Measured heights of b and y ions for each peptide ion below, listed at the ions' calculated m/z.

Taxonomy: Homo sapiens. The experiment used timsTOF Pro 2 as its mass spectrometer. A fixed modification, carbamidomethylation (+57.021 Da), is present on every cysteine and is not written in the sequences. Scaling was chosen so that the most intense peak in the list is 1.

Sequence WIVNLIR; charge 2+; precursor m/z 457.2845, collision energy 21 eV
[288.203, 0.234] "y2"
[300.171, 0.234] "b2"
[399.239, 0.224] "b3"
[401.287, 0.253] "y3"
[515.330, 0.244] "y4"
[614.398, 1.000] "y5"
[626.366, 0.180] "b5"
[727.482, 0.461] "y6"

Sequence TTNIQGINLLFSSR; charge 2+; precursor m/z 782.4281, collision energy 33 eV
[203.103, 0.293] "b2"
[317.146, 0.413] "b3"
[349.183, 0.315] "y3"
[430.230, 0.387] "b4"
[496.251, 0.424] "y4"
[558.288, 1.000] "b5"
[609.336, 0.150] "y5"
[615.310, 0.235] "b6"
[722.420, 0.183] "y6"
[728.394, 0.309] "b7"
[836.462, 0.683] "y7"
[842.437, 0.209] "b8"
[949.547, 0.233] "y8"
[955.521, 0.235] "b9"
[1006.568, 0.720] "y9"
[1068.605, 0.281] "b10"
[1134.627, 0.522] "y10"
[1215.673, 0.200] "b11"
[1247.711, 0.226] "y11"
[1361.754, 0.202] "y12"

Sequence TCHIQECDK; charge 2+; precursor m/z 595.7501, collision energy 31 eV
[262.086, 0.597] "b2"
[399.145, 0.853] "b3"
[422.170, 0.597] "y3"
[512.229, 1.000] "b4"
[640.287, 0.582] "b5"
[679.272, 0.364] "y5"
[769.330, 0.791] "b6"
[792.356, 0.798] "y6"
[929.415, 0.496] "y7"
[1044.387, 0.248] "b8"

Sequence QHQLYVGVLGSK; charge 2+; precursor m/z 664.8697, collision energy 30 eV
[266.125, 0.894] "b2"
[291.166, 0.739] "y3"
[394.183, 0.623] "b3"
[404.250, 0.623] "y4"
[507.267, 0.623] "b4"
[560.340, 1.000] "y6"
[659.409, 0.776] "y7"
[670.331, 0.553] "b5"
[769.399, 0.590] "b6"
[822.472, 0.548] "y8"
[925.489, 0.537] "b8"
[935.556, 0.346] "y9"
[1038.573, 0.372] "b9"
[1063.615, 0.452] "y10"

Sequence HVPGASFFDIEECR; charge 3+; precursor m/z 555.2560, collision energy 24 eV
[422.211, 0.576] "b8^2+"
[464.192, 0.866] "y3"
[549.278, 0.599] "b6"
[593.235, 0.738] "y4"
[696.346, 0.541] "b7"
[706.319, 1.000] "y5"
[821.346, 0.768] "y6"
[843.415, 0.471] "b8"
[968.414, 0.198] "y7"

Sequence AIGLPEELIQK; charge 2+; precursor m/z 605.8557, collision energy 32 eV
[185.128, 0.271] "b2"
[242.150, 0.254] "b3"
[275.171, 0.305] "y2"
[355.234, 0.194] "b4"
[388.255, 0.220] "y3"
[452.287, 0.225] "b5"
[501.340, 0.186] "y4"
[581.329, 0.128] "b6"
[630.382, 0.143] "y5"
[710.372, 0.169] "b7"
[759.425, 0.211] "y6"
[856.477, 1.000] "y7"
[1026.583, 0.281] "y9"
[1064.599, 0.070] "b10"

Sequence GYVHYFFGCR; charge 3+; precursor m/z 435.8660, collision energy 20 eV
[270.123, 0.358] "y4^2+"
[335.150, 0.238] "y2"
[384.179, 0.358] "b6^2+"
[392.171, 0.709] "y3"
[425.189, 0.345] "y6^2+"
[457.219, 0.273] "b4"
[493.719, 0.345] "y7^2+"
[539.240, 0.354] "y4"
[543.253, 1.000] "y8^2+"
[620.283, 0.307] "b5"
[624.785, 0.279] "y9^2+"
[686.308, 0.398] "y5"
[767.351, 0.368] "b6"
[849.371, 0.521] "y6"
[914.420, 0.164] "b7"
[986.430, 0.267] "y7"

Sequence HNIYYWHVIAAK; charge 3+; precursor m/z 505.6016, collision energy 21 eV
[402.271, 1.000] "y4"
[501.340, 0.848] "y5"
[507.733, 0.772] "b7^2+"
[528.257, 0.438] "b4"
[557.267, 0.684] "b8^2+"
[575.806, 0.778] "y9^2+"
[613.809, 0.404] "b9^2+"
[632.348, 0.164] "y10^2+"
[638.398, 0.702] "y6"
[649.327, 0.895] "b10^2+"
[684.846, 0.731] "b11^2+"
[689.369, 0.795] "y11^2+"
[691.320, 0.813] "b5"
[877.399, 0.719] "b6"

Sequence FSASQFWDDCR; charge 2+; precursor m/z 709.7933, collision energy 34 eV
[335.150, 0.376] "y2"
[450.177, 1.000] "y3"
[521.235, 0.489] "b5"
[565.203, 0.652] "y4"
[751.283, 0.376] "y5"
[898.351, 0.525] "y6"
[1026.410, 0.135] "y7"
[1113.442, 0.667] "y8"